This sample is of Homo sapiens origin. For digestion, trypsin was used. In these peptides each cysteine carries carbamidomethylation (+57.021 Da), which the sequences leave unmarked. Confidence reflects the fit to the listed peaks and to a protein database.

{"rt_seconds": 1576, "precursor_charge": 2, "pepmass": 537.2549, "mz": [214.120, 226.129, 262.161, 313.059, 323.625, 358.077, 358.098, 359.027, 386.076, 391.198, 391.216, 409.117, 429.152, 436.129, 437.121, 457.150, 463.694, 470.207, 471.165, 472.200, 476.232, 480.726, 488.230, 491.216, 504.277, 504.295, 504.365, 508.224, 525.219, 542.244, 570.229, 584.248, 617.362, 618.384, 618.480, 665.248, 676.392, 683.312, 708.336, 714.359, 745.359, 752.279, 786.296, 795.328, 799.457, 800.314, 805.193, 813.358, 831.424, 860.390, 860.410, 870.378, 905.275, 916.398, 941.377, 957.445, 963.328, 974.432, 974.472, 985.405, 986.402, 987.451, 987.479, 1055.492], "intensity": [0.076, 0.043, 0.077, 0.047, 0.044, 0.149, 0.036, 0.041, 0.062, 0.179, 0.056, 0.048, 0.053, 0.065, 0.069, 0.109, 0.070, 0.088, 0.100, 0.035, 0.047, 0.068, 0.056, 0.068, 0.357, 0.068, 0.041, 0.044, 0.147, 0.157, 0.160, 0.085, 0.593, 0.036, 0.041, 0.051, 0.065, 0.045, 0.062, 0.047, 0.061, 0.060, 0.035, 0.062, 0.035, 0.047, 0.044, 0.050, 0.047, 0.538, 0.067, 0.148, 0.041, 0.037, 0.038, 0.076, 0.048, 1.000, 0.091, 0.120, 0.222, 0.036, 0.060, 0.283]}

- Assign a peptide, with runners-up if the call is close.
  VNY(+79.97)ILESR
ID confidence: secure, 99%
Also possible: none close

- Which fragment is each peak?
  y3 +ESR 391.20, y4 +L 504.28, y5 +I 617.36, y6 +Y(+79.97) 860.39, y7 +N 974.43, b2 +VN 214.12, b3 +Y(+79.97) 457.15, b4 +I 570.23, b5 +L 683.31, b6-NH3 795.33, a3 429.15, internal-NY(+79.97) 358.08, internal-Y(+79.97)IL 470.21, internal-NY(+79.97)I 471.17, internal-NY(+79.97)IL 584.25

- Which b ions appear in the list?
  b2, b3, b4 and b5.